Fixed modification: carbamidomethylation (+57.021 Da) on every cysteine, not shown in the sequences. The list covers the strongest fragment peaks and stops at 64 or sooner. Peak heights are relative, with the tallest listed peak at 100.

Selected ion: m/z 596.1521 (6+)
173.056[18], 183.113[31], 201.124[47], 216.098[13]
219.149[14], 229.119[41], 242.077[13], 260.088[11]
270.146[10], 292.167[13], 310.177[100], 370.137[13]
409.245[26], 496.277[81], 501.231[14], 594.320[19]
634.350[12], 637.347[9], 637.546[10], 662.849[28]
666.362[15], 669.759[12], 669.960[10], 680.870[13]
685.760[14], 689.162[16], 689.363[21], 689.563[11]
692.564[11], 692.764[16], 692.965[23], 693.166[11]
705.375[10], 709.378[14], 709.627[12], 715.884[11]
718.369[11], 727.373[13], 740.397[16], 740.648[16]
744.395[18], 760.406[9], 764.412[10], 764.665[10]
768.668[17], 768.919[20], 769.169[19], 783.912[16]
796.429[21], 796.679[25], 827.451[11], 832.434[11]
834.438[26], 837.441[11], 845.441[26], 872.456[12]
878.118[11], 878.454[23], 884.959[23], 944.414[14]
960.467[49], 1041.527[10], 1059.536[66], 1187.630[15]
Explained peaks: {"y(2) +YK": 310.177, "y(3) +V": 409.245, "y(4) +S": 496.277, "y(6) +FT": 744.395, "y(7) +T": 845.441, "y(8) +D": 960.467, "y(9) +V": 1059.536, "y(10) +K": 1187.630, "y(10)^2+": 594.320, "y(11)^2+ +H": 662.849, "y(12)^2+ +E": 727.373, "y(13)^2+ +I": 783.912, "y(14)^2+ +T": 834.438, "y(15)^2+ +T": 884.959, "y(21)^3+": 832.434, "y(22)^3+ +H": 878.118, "b(2) +LD": 229.119, "b(5) +GSQ": 501.231, "y(2)-H2O": 292.167, "y(9)-H2O": 1041.527, "y(12)-H2O^2+": 718.369, "a(2)": 201.124, "int(DG)": 173.056, "int(SQ)": 216.098, "int(DGS-H2O)": 242.077, "int(DGS)": 260.088, "y(22)^3+ iso1": 878.454}
Best match: LDGSQLVKVHLDKNQQTTIEHKVDTFTSVYK
Confidence: confident, 99%
Not ruled out: nothing close
Modified residues: none
Formula: C158H255N43O51
Calculated monoisotopic mass: 3570.8682 Da
Mass error: +0.2 ppm
Explained intensity: 58%
Backbone bonds with an ion: 17 of 30
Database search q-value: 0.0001
Source protein: Small ribosomal subunit protein eS7 (RpS7, Q9VA91)
Species: Drosophila melanogaster
Precursor neutral mass: 3570.869 Da
Order taken from the database: L1-D2, G3-Q5, L6-V9, L11-Q16, F26-T27, Y30-K31

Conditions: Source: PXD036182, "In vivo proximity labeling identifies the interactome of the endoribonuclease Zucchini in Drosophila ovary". The analysed material came from Drosophila melanogaster. The digest was prepared with trypsin. Spectra were recorded on Orbitrap Eclipse using HCD fragmentation.